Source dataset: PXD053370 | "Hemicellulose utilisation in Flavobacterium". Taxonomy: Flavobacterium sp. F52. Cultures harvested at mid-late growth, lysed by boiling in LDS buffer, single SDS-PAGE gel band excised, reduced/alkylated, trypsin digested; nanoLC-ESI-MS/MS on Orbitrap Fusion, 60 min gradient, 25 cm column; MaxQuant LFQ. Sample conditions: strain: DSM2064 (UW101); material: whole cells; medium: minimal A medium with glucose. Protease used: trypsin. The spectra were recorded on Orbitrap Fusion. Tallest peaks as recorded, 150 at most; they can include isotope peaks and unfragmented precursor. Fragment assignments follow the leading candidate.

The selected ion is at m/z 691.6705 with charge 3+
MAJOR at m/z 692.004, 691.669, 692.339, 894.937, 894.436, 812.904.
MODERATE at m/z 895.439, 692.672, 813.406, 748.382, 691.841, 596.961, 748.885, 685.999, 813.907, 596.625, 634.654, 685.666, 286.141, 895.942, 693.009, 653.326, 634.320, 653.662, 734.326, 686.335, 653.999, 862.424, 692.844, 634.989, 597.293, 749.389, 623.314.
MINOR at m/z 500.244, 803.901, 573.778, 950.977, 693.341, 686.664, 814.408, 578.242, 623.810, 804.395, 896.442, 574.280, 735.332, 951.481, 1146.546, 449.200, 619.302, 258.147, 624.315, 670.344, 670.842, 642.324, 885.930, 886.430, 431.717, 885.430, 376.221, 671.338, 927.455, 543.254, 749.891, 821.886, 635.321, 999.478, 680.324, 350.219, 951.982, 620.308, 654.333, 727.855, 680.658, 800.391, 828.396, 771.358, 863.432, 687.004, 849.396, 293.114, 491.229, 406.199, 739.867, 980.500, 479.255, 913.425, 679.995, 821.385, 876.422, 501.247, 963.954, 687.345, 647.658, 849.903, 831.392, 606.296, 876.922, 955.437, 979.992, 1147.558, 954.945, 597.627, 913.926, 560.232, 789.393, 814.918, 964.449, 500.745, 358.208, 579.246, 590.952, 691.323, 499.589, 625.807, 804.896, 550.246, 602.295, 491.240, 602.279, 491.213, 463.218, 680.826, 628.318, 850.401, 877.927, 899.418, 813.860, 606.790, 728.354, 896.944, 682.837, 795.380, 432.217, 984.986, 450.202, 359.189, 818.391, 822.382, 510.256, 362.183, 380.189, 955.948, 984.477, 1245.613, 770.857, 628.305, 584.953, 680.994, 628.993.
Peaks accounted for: 376.221 = y3 | 491.240 = y4 | 619.302 = y5 | 734.326 = y6 | 862.424 = y7 | 431.717 = y7 2+ | 999.478 = y8 | 500.244 = y8 2+ | 1146.546 = y9 | 573.778 = y9 2+ | 1245.613 = y10 | 623.314 = y10 2+ | 748.382 = y12 2+ | 812.904 = y13 2+ | 894.436 = y14 2+ | 596.625 = y14 3+ | 950.977 = y15 2+ | 634.320 = y15 3+ | 653.326 = y16 3+ | 286.141 = b3 | 449.200 = b4 | 578.242 = b5 | 828.396 = b7 | 927.455 = b8 | 606.296 = b10 2+ | 670.344 = b11 2+ | 727.855 = b12 2+ | 849.396 = b14 2+ | 913.425 = b15 2+ | 963.954 = b16 2+ | 358.208 = y3-H2O | 359.189 = y3-NH3 | 602.279 = y5-NH3 | 682.837 = y11-H2O 2+ | 739.867 = y12-NH3 2+ | 803.901 = y13-H2O 2+ | 885.430 = y14-H2O 2+ | 560.232 = b5-H2O | 954.945 = b16-H2O 2+ | 258.147 = a3 | 550.246 = a5 | 800.391 = a7 | 685.666 = parent-H2O 3+ | 691.669 = parent 3+ | 293.114 = int. YE | 350.219 = int. LHV | 362.183 = int. ELH-H2O | 380.189 = int. ELH | 406.199 = int. LYE | 463.218 = int. GLYE | 479.255 = int. ELHV | 543.254 = int. YELH | 432.217 = y7 2+ 13C | 450.202 = b4 13C | 500.745 = y8 2+ 13C | 574.280 = y9 2+ 13C | 579.246 = b5 13C | 596.961 = y14 3+ 13C | 597.293 = y14 3+ 13C2 | 597.627 = y14 3+ 13C3 | 620.308 = y5 13C | 623.810 = y10 2+ 13C | 624.315 = y10 2+ 13C2 | 634.654 = y15 3+ 13C | 634.989 = y15 3+ 13C2 | 635.321 = y15 3+ 13C3 | 653.662 = y16 3+ 13C | 653.999 = y16 3+ 13C2 | 654.333 = y16 3+ 13C3 | 670.842 = b11 2+ 13C | 671.338 = b11 2+ 13C2 | 685.999 = parent-H2O 3+ 13C | 686.335 = parent-H2O 3+ 13C2 | 686.664 = parent-H2O 3+ 13C3 | 692.004 = parent 3+ 13C | 692.339 = parent 3+ 13C2 | 692.672 = parent 3+ 13C3 | 728.354 = b12 2+ 13C | 735.332 = y6 13C | 748.885 = y12 2+ 13C | 749.389 = y12 2+ 13C2 | 749.891 = y12 2+ 13C3 | 813.406 = y13 2+ 13C | 813.907 = y13 2+ 13C2 | 814.408 = y13 2+ 13C3 | 849.903 = b14 2+ 13C | 850.401 = b14 2+ 13C2 | 863.432 = y7 13C | 885.930 = y14-H2O 2+ 13C | 886.430 = y14-H2O 2+ 13C2 | 894.937 = y14 2+ 13C | 895.439 = y14 2+ 13C2 | 895.942 = y14 2+ 13C3 | 913.926 = b15 2+ 13C | 951.481 = y15 2+ 13C | 951.982 = y15 2+ 13C2 | 964.449 = b16 2+ 13C | 1147.558 = y9 13C
Peptide candidates:
- DGLYELHVFHKDQDQTK - 99%
Precursor error: -3.2 ppm
Cleavages seen: 15 of 16
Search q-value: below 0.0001